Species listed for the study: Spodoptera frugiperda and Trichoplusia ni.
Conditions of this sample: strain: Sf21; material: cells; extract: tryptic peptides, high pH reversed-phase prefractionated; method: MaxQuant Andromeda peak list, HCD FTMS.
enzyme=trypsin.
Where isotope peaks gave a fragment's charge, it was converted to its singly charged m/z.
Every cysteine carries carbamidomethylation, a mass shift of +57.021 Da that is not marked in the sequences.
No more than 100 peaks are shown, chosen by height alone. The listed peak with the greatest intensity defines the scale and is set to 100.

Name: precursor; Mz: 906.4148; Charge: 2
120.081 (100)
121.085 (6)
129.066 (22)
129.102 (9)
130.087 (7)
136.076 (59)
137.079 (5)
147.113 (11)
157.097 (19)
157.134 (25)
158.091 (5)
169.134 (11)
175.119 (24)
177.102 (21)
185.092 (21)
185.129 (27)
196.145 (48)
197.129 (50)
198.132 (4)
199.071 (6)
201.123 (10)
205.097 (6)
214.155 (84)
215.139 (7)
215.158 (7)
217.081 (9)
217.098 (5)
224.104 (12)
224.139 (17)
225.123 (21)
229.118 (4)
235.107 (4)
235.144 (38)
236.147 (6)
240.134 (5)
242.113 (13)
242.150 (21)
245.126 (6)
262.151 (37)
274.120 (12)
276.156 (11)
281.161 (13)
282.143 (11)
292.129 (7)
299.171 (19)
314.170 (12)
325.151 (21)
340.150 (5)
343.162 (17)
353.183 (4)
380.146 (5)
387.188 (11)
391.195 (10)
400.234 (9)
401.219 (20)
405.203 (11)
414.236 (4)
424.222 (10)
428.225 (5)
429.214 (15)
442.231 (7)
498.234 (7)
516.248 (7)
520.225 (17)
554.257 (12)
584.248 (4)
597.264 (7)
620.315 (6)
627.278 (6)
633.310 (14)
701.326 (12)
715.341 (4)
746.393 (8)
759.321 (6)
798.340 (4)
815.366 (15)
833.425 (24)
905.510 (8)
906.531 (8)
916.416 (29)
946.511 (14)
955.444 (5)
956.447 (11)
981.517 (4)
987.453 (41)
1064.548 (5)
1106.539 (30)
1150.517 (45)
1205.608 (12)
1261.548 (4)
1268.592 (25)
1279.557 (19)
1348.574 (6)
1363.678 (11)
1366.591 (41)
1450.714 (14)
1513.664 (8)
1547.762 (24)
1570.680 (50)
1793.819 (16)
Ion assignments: y1 = 175.119, y2 = 262.151, y3 = 391.195, y4 = 554.257, y5 = 701.326, y6 = 815.366, y7 = 916.416, y8 = 987.453, y9 = 1150.517, y10 = 1279.557, y11 = 1366.591, y12 = 1513.664, y13 = 1570.680, b2 = 242.150, b3 = 299.171, y1-NH3 = 158.091, y2-NH3 = 245.126, y6-NH3 = 798.340, y10-H2O = 1261.548, y11-H2O = 1348.574, b2-H2O = 224.139, b2-NH3 = 225.123, b3-H2O = 281.161, b3-NH3 = 282.143, b4-H2O = 428.225, b4-NH3 = 429.214, b5-NH3 = 516.248, a2 = 214.155, internal GF-CO = 177.102, internal SE-H2O = 199.071, internal GF = 205.097, internal SE = 217.081, internal FS-H2O = 217.098, internal FS = 235.107, internal GFS-H2O = 274.120, internal GFS = 292.129, internal SEY = 380.146, imm F = 120.081, imm Y = 136.076, imm F isotope = 121.085, imm Y isotope = 137.079, a2 isotope = 215.158
Best candidate: QIGFSEYATNFYESR (prob. 0.99)
Modifications: none
Formula: C82H114N20O27
Calculated mass: 1810.8162 Da
Error: -0.7 ppm
Intensity explained: 52%
Cleavages seen: 13 of 14
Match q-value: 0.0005
Observed mass: 1810.815 Da